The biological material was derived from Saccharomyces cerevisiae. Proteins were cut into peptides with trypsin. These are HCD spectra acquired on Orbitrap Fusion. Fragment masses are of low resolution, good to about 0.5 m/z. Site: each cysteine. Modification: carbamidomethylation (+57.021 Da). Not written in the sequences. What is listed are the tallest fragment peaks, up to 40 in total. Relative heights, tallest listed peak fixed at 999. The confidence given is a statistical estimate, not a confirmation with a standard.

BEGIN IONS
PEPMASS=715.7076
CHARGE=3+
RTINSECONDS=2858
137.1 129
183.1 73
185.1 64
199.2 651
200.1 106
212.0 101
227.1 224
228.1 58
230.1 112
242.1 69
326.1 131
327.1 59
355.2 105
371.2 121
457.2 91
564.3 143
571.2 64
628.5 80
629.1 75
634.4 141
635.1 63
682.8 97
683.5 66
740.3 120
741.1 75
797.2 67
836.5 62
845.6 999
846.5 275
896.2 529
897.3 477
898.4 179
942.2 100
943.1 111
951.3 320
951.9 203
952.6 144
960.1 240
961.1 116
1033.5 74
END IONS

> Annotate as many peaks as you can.
137.1: y1-H2O
199.2: a2
227.1: b2
355.2: b3
371.2: y3
564.3: y15 3+
571.2: y5
682.8: y12 2+
740.3: y13 2+
797.2: y14 2+
836.5: y15-H2O 2+
845.6: y15 2+
896.2: y16 2+
960.1: y17 2+
1033.5: y9

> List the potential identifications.
1. LLQTPIDMSLK(+8)PNDAESEK(+8) 0.99

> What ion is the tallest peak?
That peak, m/z 845.6, is y15 2+: the last 15 residues (PIDMSLKPNDAESEK), charge 2+.

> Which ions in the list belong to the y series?
y3, y5, y9, y12, y13, y14, y15, y16 and y17.

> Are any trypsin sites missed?
Count: 0.